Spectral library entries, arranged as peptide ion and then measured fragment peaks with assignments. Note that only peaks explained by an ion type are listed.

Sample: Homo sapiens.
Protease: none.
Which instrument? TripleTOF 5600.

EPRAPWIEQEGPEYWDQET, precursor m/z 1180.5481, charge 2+
[136.075, 35] = imm(Y)
[159.089, 59] = imm(W)
[227.101, 100] = b2
[231.093, 50] = y2-H2O
[284.121, 54] = internal-EGP
[359.158, 50] = y3-H2O
[365.195, 57] = b3-H2O
[373.133, 36] = internal-DQE
[383.207, 56] = b3
[390.173, 45] = internal-PEY
[426.249, 29] = a4
[430.173, 36] = internal-WDQ
[436.240, 38] = b4-H2O
[447.185, 28] = internal-GPEY
[454.242, 50] = b4
[474.184, 28] = y4-H2O
[559.223, 34] = internal-WDQE
[608.332, 43] = internal-PRAPW
[719.359, 48] = b6-H2O
[737.370, 42] = b6
[822.471, 77] = a7
[832.439, 47] = b7-H2O
[850.468, 100] = b7
[961.491, 81] = b8-H2O
[979.507, 51] = b8
[1079.567, 38] = a9
[1089.558, 42] = b9-H2O
[1107.561, 69] = b9
[1208.617, 54] = a10
[1218.596, 70] = b10-H2O
[1236.601, 56] = b10
[1275.622, 57] = b11-H2O
[1293.622, 73] = b11
[1390.692, 41] = b12
Estimated probability: 99%

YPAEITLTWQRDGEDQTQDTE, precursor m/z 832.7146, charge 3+
[102.056, 19] = imm(E)
[136.077, 50] = imm(Y)
[249.105, 72] = y2
[261.127, 31] = b2
[298.141, 44] = internal-PAE
[314.163, 33] = b3-H2O
[364.151, 24] = y3
[411.232, 29] = internal-PAEI
[433.212, 66] = a4
[461.205, 100] = b4
[574.289, 35] = b5
[586.273, 22] = internal-WQRD
[593.243, 23] = y5
[675.355, 31] = b6
[818.326, 23] = y7-H2O
[826.717, 19] = p-H2O+++
[871.460, 33] = b8-H2O
[952.439, 29] = b16++
[993.986, 20] = b17-H2O++
[1115.523, 37] = b19-H2O++
[1293.553, 26] = y11
[1660.821, 22] = b14
[2133.012, 36] = b18
[2218.019, 24] = y19-H2O
[2349.084, 53] = b20
Estimated probability: 99%